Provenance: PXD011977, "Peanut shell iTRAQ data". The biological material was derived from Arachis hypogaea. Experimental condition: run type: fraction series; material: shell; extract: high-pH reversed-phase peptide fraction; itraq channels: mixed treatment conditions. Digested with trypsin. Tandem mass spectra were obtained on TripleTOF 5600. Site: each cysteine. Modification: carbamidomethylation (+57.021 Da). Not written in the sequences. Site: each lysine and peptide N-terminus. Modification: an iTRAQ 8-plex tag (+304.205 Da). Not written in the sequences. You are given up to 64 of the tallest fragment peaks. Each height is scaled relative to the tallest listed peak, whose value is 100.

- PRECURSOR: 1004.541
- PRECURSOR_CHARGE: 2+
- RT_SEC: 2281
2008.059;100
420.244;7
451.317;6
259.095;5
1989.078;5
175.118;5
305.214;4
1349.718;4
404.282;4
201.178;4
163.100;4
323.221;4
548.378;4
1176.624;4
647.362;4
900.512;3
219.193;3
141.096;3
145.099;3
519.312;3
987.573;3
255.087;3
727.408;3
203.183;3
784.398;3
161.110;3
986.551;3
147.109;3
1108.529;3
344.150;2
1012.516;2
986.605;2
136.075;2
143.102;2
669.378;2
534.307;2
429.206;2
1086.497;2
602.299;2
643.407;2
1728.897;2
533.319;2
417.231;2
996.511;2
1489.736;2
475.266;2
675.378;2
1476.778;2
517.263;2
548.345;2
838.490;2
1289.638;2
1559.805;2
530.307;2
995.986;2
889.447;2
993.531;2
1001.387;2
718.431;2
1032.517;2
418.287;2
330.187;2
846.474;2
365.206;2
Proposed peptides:
#1 DINANFEQELLIER: 0.90
Modifications: only the fixed ones
Chemical formula: C81[13C]7H142N23[15N]O29
Matched intensity: 49%
Bond coverage: 7 of 13
Measured neutral mass: 2007.067 Da
Order taken from the database: A4-N5, F6-E7, Q8-E9, L10-E13
Fragment assignments: 175.118 = y1, 643.407 = y5, 900.512 = y7, 1176.624 = y9, 420.244 = b1, 533.319 = b2, 647.362 = b3, 1012.516 = y8-NH3, 2008.059 = precursor, 305.214 = tag ion